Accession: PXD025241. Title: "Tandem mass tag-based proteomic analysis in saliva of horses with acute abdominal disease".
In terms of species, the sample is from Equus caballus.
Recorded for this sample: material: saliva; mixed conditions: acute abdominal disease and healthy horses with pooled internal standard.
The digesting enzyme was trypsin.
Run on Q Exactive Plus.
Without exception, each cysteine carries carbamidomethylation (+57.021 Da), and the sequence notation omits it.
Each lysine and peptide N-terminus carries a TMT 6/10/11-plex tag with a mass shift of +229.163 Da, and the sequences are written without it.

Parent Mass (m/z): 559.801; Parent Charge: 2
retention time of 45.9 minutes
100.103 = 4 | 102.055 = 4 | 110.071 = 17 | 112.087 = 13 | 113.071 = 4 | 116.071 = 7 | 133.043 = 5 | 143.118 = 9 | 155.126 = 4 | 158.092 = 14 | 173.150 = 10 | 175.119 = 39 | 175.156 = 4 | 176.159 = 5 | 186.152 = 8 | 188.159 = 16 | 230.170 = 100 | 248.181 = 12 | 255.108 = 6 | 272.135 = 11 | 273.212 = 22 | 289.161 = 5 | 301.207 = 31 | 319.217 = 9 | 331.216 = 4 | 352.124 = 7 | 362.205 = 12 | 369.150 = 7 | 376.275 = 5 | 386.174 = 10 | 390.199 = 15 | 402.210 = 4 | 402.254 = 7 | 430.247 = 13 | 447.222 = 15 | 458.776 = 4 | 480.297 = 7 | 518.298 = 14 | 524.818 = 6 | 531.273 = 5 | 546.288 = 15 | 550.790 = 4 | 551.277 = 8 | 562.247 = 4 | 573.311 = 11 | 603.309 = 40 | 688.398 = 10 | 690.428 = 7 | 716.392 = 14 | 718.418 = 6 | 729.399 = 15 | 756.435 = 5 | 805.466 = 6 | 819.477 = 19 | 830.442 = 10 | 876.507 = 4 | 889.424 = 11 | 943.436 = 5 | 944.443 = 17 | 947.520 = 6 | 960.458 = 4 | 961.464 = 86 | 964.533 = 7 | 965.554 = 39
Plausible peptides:
1. CGVGINNR: 99%
Formula: C42[13C]4H80N15[15N]O14S | Monoisotopic mass: 1117.5865 Da | Cleavages seen: 7 of 7 | From protein: Polymeric immunoglobulin receptor (PIGR, A0A9L0T780) | Location: 210-217 | Observed mass: 1117.587 Da | Stretches of unproven order: none
Ion assignments: y1 (175.12); y2 (289.16); y5 (573.31); y7 (729.40); b1 (390.20); b2 (447.22); b3 (546.29); b4 (603.31); b5 (716.39); b6 (830.44); y1-NH3 (158.09); y2-NH3 (272.14); y3-NH3 (386.17); a1 (362.21); a3 (518.30); a5 (688.40); precursor-H2O^2 (550.79); precursor-NH3^2 (551.28); R-NH3 immonium (112.09); C(cam) immonium (133.04); tag ion (230.17)